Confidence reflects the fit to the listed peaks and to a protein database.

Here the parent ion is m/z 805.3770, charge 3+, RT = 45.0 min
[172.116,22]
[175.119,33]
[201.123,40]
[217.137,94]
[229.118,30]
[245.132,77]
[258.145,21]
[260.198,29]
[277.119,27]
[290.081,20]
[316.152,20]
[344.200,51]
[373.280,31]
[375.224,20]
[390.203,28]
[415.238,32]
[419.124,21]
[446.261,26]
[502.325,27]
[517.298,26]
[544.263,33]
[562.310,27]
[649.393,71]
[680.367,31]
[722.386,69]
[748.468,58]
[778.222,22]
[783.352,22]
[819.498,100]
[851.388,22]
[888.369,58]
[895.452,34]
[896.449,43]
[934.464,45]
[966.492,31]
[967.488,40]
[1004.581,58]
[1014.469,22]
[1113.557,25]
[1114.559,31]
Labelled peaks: a2 = 217.137; b2 = 245.132; y2 = 260.198; int. FE = 277.119; int. C(pam)D = 290.081; b3 = 344.200; y3 = 373.280; int. FEL = 390.203; b4 = 415.238; int. C(pam)DE = 419.124; y4 = 502.325; b5 = 562.310; y5 = 649.393; y6 = 748.468; y7 = 819.498; b7 = 851.388; y9 = 1004.581
Candidate: MIVAFC(pam)DEEDDAGQAVFELLK (0.70)

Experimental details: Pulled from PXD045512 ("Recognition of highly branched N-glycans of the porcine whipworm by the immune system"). The sample material stems from Trichuris suis. Peptides were produced with trypsin as the protease. Instrument used: Q Exactive.